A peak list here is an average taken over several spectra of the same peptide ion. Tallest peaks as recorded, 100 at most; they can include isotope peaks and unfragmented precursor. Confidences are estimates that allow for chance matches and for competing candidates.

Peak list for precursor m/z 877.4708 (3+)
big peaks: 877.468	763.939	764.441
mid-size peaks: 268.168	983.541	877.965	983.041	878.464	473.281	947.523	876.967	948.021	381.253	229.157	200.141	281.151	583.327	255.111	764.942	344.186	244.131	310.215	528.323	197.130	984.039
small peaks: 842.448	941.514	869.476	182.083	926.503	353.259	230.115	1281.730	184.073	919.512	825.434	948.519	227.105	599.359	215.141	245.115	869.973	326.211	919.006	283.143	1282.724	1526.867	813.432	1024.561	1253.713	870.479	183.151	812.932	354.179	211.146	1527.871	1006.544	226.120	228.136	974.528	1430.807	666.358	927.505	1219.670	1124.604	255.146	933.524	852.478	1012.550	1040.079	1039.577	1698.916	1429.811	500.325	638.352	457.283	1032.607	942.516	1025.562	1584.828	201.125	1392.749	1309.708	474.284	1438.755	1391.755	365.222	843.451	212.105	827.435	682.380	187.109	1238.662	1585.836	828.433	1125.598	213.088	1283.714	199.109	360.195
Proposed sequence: APVIFANEVATGLFGHLVGAIAGGSVY
Assignment confidence: 99%
PTMs: none
Formula: C123H188N30O34
Calculated monoisotopic mass: 2629.3904 Da
Explained intensity: 43%
Protein: Metalloprotease PmbA (pmbA, P0AFK0)
Residues whose order the peaks leave open: A1-V3, N7-E8, T11-H16, A22-S25
Peak labels: 877.468 -> p+++, 268.168 -> b3, 983.541 -> b20++ M+1, 983.041 -> b20++, 947.523 -> b19++, 948.021 -> b19++ M+1, 381.253 -> b4, 281.151 -> y2, 244.131 -> int. GSV, 310.215 -> int. PVI, 528.323 -> b5, 984.039 -> b20++ M+2, 842.448 -> b8, 941.514 -> b9, 869.476 -> b17++, 182.083 -> y1, 353.259 -> a4, 230.115 -> int. ATG, 919.512 -> b18++ M+1, 948.519 -> b19++ M+2, 599.359 -> b6, 869.973 -> b17++ M+1, 919.006 -> b18++, 813.432 -> b16++ M+1, 870.479 -> b17++ M+2, 812.932 -> b16++, 226.120 -> int. GSV-H2O, 228.136 -> int. VGA, 974.528 -> b20-NH3++, 666.358 -> y7, 1012.550 -> b10, 1040.079 -> b21++ M+1, 1039.577 -> b21++, 500.325 -> a5, 457.283 -> int. PVIF, 942.516 -> b9 M+1, 843.451 -> b8 M+1, 212.105 -> int. ATG-H2O

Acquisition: Species sampled: Escherichia coli. Frag. method: HCD.